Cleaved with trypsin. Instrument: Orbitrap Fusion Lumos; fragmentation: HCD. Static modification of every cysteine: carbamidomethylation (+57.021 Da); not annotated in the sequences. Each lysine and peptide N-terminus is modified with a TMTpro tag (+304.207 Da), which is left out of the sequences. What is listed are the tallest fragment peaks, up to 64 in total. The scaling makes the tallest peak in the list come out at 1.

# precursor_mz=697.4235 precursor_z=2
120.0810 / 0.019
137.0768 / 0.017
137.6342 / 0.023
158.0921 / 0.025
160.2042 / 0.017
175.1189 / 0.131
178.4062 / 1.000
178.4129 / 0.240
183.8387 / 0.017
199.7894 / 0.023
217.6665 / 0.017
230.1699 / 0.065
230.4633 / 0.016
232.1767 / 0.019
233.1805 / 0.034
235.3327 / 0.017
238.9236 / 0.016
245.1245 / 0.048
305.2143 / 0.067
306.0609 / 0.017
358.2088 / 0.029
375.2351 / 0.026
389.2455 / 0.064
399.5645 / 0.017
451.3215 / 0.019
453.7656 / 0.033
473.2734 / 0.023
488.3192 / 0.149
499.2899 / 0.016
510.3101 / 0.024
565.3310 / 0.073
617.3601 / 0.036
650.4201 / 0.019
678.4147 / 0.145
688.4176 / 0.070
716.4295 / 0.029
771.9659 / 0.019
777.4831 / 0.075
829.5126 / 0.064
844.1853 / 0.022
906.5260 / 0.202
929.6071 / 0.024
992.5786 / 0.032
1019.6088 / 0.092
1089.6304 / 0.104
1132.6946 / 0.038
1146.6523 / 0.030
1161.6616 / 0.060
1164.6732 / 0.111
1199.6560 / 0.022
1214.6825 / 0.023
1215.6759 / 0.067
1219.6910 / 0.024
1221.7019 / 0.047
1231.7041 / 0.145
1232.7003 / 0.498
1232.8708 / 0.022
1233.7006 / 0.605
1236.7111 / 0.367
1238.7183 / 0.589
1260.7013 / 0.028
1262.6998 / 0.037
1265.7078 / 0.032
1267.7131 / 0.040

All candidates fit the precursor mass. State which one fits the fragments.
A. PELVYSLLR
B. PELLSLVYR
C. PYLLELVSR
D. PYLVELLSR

Chosen: D (PYLVELLSR).

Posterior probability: 99%
Matched peaks: 158.0921 y1-NH3, 175.1189 y1, 245.1245 y2-NH3, 305.2143 tag ion, 358.2088 y3-NH3, 375.2351 y3, 488.3192 y4, 565.3310 b2, 617.3601 y5, 650.4201 a3, 678.4147 b3, 688.4176 precursor-H2O 2+, 716.4295 y6, 777.4831 b4, 829.5126 y7, 906.5260 b5, 992.5786 y8, 1019.6088 b6, 1132.6946 b7